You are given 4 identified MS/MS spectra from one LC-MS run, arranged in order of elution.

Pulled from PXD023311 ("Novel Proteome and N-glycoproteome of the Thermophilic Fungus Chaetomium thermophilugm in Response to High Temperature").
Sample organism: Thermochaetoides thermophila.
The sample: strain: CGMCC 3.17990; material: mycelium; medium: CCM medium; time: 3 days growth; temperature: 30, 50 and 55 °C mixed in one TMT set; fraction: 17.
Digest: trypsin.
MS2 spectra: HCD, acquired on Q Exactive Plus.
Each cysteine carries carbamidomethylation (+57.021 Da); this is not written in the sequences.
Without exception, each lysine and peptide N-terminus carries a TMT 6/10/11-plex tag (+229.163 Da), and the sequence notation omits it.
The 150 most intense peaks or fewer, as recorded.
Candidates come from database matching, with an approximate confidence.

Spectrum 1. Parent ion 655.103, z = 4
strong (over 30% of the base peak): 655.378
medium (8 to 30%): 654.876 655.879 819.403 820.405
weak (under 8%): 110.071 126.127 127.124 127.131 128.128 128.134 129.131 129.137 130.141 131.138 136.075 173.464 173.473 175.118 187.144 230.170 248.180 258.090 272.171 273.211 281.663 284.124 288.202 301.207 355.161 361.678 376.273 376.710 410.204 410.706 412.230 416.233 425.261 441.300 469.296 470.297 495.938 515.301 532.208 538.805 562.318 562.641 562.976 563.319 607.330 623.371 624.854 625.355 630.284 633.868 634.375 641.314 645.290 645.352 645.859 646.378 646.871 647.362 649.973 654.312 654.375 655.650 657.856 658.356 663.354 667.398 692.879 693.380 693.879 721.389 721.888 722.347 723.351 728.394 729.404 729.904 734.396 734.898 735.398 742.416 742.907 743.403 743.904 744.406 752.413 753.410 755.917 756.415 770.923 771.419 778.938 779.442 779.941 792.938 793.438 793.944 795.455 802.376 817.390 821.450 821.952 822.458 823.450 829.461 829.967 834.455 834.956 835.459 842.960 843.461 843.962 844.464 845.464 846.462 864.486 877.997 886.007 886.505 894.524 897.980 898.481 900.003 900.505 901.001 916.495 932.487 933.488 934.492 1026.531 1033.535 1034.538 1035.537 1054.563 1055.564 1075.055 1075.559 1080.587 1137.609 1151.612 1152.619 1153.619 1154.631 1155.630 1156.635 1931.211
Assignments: H immonium 110.071, reporter 126.127, reporter 127.124, reporter 127.131, reporter 128.128, reporter 128.134, reporter 129.131, reporter 129.137, reporter 130.141, reporter 131.138, y1 175.118, tag ion 230.170, PC internal 258.090, a1 273.211, y4++ 281.663, PGE internal 284.124, y2 288.202, b1 301.207, APGE internal 355.161, y5++ 361.678, y6++ 410.204, y6++ isotope 410.706, y3 425.261, a3 441.300, b3 469.296, b3 isotope 470.297, PCHH internal 532.208, b9++ 538.805, y4 562.318, y4 isotope 563.319, b5 623.371, PCHHI internal 645.290, PRPPNT internal 663.354, b12++ 692.879, b12++ isotope 693.380, b12++ 2nd isotope 693.879, y5 722.347, y5 isotope 723.351, b6-H2O 734.396, b6-H2O isotope 735.398, b13++ 743.403, b13++ isotope 743.904, b13++ 2nd isotope 744.406, b6 752.413, b6 isotope 753.410, b14++ 792.938, b14++ isotope 793.438, b14++ 2nd isotope 793.944, a7 795.455, y6-NH3 802.376, y6 819.403, y6 isotope 820.405, b7 823.450, b15-H2O++ 834.455, b15-H2O++ isotope 834.956, b15-H2O++ 2nd isotope 835.459, b15++ 843.461, b15++ isotope 843.962, b15++ 2nd isotope 844.464, y15++ 897.980, y15++ isotope 898.481, b16++ 900.003, b16++ isotope 900.505, b16++ 2nd isotope 901.001, y7 932.487, y7 isotope 933.488, y7 2nd isotope 934.492, y18++ 1026.531, y8 1033.535, y8 isotope 1034.538, y8 2nd isotope 1035.537, y19++ 1075.055, y19++ isotope 1075.559
Possible sequences:
* APAPGEAPRPPNTVTIPCHHIR: almost certain

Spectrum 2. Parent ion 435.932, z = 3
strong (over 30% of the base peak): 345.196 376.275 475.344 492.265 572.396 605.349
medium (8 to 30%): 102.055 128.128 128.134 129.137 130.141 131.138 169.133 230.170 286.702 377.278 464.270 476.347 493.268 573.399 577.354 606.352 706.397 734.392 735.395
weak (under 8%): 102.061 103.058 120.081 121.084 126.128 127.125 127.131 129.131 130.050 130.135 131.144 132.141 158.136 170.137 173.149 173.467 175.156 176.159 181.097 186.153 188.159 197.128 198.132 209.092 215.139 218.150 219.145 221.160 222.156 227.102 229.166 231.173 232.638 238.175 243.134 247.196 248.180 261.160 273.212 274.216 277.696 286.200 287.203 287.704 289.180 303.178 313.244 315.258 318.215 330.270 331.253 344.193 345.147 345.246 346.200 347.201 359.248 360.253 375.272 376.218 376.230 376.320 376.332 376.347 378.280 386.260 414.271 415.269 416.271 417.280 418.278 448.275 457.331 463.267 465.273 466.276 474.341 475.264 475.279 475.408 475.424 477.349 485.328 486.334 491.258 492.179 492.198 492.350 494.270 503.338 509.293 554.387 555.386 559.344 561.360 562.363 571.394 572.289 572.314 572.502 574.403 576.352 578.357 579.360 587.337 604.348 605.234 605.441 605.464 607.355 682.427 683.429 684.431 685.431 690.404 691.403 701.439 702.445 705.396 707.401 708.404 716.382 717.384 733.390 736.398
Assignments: E immonium 102.055, E immonium isotope 103.058, F immonium 120.081, F immonium isotope 121.084, reporter 126.128, reporter 127.125, reporter 127.131, reporter 128.128, reporter 128.134, reporter 129.131, reporter 129.137, reporter 130.135, reporter 130.141, reporter 131.138, reporter 131.144, reporter isotope 132.141, PV-CO internal 169.133, PV-CO internal isotope 170.137, PV internal 197.128, PV internal isotope 198.132, EP-H2O internal 209.092, LE-CO internal 215.139, EP internal 227.102, tag ion 230.170, tag ion isotope 231.173, y2++ 238.175, LE internal 243.134, FL internal 261.160, y3++ 286.702, y3++ isotope 287.203, y3++ 2nd isotope 287.704, b1 345.196, b1 isotope 346.200, b1 2nd isotope 347.201, y1-NH3 359.248, y1-NH3 isotope 360.253, y1 376.275, y2-H2O 457.331, a2 464.270, a2 isotope 465.273, a2 2nd isotope 466.276, y2 475.344, y2 isotope 476.347, y2 2nd isotope 477.349, b2 492.265, b2 isotope 493.268, b2 2nd isotope 494.270, y3-H2O 554.387, y3-H2O isotope 555.386, y3 572.396, y3 isotope 573.399, y3 2nd isotope 574.403, a3 577.354, a3 isotope 578.357, a3 2nd isotope 579.360, b3-H2O 587.337, b3 605.349, b3 isotope 606.352, b3 2nd isotope 607.355, y4-H2O 683.429, y4-H2O isotope 684.431, y4-H2O 2nd isotope 685.431, y4 701.439, y4 isotope 702.445, a4 706.397, a4 isotope 707.401, a4 2nd isotope 708.404, b4-H2O 716.382, b4-H2O isotope 717.384, b4 734.392, b4 isotope 735.395, b4 2nd isotope 736.398
Possible sequences:
* DFLEPVK: almost certain

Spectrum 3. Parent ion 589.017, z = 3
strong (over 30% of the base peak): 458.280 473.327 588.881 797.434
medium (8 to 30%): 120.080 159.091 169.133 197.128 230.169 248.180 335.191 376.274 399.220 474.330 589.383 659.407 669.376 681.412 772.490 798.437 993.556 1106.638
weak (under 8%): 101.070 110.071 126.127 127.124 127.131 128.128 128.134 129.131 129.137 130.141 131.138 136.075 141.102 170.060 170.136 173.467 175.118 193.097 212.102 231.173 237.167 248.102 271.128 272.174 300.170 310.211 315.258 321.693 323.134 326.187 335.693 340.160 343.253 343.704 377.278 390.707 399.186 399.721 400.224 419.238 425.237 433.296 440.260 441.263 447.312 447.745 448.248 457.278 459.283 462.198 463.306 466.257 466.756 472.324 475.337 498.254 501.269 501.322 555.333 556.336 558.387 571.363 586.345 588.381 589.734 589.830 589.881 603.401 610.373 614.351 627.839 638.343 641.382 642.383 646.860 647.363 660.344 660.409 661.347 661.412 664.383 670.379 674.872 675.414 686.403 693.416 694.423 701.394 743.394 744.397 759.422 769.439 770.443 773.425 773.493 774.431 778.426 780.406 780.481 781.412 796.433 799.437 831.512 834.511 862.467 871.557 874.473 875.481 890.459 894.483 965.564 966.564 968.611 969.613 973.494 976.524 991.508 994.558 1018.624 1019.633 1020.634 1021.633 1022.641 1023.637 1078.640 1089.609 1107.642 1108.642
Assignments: Q immonium 101.070, reporter 126.127, reporter 127.124, reporter 127.131, reporter 128.128, reporter 128.134, reporter 129.131, reporter 129.137, reporter 130.141, reporter 131.138, W immonium 159.091, PV-CO internal 169.133, PV-CO internal isotope 170.136, PV internal 197.128, PN internal 212.102, tag ion 230.169, tag ion isotope 231.173, y2++ 237.167, LW-CO internal 272.174, LW internal 300.170, PVL internal 310.211, a1 315.258, y3-NH3++ 321.693, PNQ internal 340.160, b1 343.253, y1 376.274, y1 isotope 377.278, b2 458.280, b2 isotope 459.283, y2 473.327, y2 isotope 474.330, y2 2nd isotope 475.337, b3 555.333, b3 isotope 556.336, a4 641.382, a4 isotope 642.383, y3 659.407, y3 isotope 660.409, y3 2nd isotope 661.412, b4 669.376, b4 isotope 670.379, a5 769.439, a5 isotope 770.443, y4 772.490, y4 isotope 773.493, b5-NH3 780.406, b5-NH3 isotope 781.412, b5 797.434, b5 isotope 798.437, b5 2nd isotope 799.437, y5 871.557, b6 894.483, a7 965.564, a7 isotope 966.564, y6 968.611, y6 isotope 969.613, b7-NH3 976.524, b7 993.556, b7 isotope 994.558, a8 1078.640, b8-NH3 1089.609, b8 1106.638, b8 isotope 1107.642, b8 2nd isotope 1108.642
Possible sequences:
* LDPNQPVLWPK: almost certain

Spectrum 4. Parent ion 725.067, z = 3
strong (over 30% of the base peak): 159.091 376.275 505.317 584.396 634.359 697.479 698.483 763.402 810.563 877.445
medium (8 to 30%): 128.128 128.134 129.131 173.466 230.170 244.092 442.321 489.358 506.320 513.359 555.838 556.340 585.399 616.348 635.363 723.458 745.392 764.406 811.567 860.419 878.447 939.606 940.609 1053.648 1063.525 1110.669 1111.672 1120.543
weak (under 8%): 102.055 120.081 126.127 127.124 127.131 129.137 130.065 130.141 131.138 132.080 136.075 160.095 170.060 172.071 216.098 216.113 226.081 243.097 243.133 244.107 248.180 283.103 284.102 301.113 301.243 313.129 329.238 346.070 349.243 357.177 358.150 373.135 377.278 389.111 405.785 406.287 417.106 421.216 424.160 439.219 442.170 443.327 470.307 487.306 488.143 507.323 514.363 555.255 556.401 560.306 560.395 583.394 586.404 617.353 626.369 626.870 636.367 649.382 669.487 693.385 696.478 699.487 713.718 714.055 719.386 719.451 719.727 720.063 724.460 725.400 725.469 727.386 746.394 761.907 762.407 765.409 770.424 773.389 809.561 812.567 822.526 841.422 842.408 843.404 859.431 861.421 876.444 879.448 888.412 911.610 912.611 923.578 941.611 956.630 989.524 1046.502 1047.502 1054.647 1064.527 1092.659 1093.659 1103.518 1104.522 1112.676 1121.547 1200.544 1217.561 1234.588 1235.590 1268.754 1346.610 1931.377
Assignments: E immonium 102.055, reporter 126.127, reporter 127.124, reporter 127.131, reporter 128.128, reporter 128.134, reporter 129.131, reporter 129.137, reporter 130.141, reporter 131.138, W immonium 159.091, W immonium isotope 160.095, NG internal 172.071, EN-CO internal 216.098, GW-CO internal 216.113, EN-H2O internal 226.081, tag ion 230.170, LE internal 243.133, EN internal 244.092, GW internal 244.107, ENG-H2O internal 283.103, ENG internal 301.113, a1 301.243, b1 329.238, LEN internal 357.177, NGW internal 358.150, NEE internal 373.135, y1 376.275, y1 isotope 377.278, b2 442.321, b2 isotope 443.327, y2-H2O 487.306, y2 505.317, y2 isotope 506.320, y2 2nd isotope 507.323, b3 513.359, b3 isotope 514.363, a4 556.401, b4 584.396, b4 isotope 585.399, b4 2nd isotope 586.404, y3-H2O 616.348, y3-H2O isotope 617.353, y3 634.359, y3 isotope 635.363, y3 2nd isotope 636.367, a5 669.487, b5 697.479, b5 isotope 698.483, b5 2nd isotope 699.487, precursor-NH3+++ 719.386, precursor-NH3+++ isotope 719.727, precursor-NH3+++ 2nd isotope 720.063, y4-H2O 745.392, y4-H2O isotope 746.394, y4 763.402, y4 isotope 764.406, y4 2nd isotope 765.409, b6 810.563, b6 isotope 811.567, b6 2nd isotope 812.567, y5-H2O 859.431, y5-NH3 860.419, y5-NH3 isotope 861.421, y5 877.445, y5 isotope 878.447, y5 2nd isotope 879.448, a7 911.610, a7 isotope 912.611, b7 939.606, b7 isotope 940.609, b7 2nd isotope 941.611, y6-NH3 1046.502, y6-NH3 isotope 1047.502, b8 1053.648, b8 isotope 1054.647, y6 1063.525, y6 isotope 1064.527, b9-H2O 1092.659, b9-H2O isotope 1093.659, y7-NH3 1103.518, y7-NH3 isotope 1104.522, b9 1110.669, b9 isotope 1111.672, b9 2nd isotope 1112.676, y7 1120.543, y7 isotope 1121.547, y8-NH3 1217.561, y8 1234.588, y8 isotope 1235.590, y9-NH3 1346.610
Possible sequences:
* VLAAILENGWNEEEK: almost certain